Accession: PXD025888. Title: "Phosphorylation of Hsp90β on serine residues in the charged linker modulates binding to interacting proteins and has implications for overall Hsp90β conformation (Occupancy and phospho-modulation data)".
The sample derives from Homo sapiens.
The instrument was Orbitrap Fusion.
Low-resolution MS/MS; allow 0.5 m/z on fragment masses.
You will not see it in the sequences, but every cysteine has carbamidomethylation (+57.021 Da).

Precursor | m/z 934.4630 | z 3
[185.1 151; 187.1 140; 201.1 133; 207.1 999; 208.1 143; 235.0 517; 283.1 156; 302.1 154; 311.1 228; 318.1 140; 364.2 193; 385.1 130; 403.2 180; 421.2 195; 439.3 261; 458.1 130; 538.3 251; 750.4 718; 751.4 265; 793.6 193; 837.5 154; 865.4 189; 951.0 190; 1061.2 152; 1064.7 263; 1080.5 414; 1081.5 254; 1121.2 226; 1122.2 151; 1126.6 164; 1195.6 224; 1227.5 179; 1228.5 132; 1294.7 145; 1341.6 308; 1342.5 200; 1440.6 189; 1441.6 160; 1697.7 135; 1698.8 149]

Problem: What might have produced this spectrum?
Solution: SFEGLFYFLGSIVNFSQDPDVHFK(+8.01) (0.99)

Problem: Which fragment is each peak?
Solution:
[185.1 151 [none]; 187.1 140 [none]; 201.1 133 [none]; 207.1 999 [a2]; 208.1 143 [none]; 235.0 517 [b2]; 283.1 156 [none]; 302.1 154 [y2]; 311.1 228 [none]; 318.1 140 [none]; 364.2 193 [b3]; 385.1 130 [none]; 403.2 180 [b4-H2O]; 421.2 195 [b4 or y3-H2O]; 439.3 261 [y3]; 458.1 130 [none]; 538.3 251 [y4]; 750.4 718 [y6]; 751.4 265 [y6 isotope]; 793.6 193 [none]; 837.5 154 [none]; 865.4 189 [y7]; 951.0 190 [none]; 1061.2 152 [y18^2]; 1064.7 263 [none]; 1080.5 414 [y9]; 1081.5 254 [y9 isotope]; 1121.2 226 [none]; 1122.2 151 [none]; 1126.6 164 [none]; 1195.6 224 [none]; 1227.5 179 [y10]; 1228.5 132 [y10 isotope]; 1294.7 145 [none]; 1341.6 308 [y11]; 1342.5 200 [y11 isotope]; 1440.6 189 [y12]; 1441.6 160 [y12 isotope]; 1697.7 135 [y15]; 1698.8 149 [y15 isotope]]

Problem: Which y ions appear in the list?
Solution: y2, y3, y4, y6, y7, y9, y10, y11, y12, y15 and y18.

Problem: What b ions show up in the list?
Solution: b2 and b3.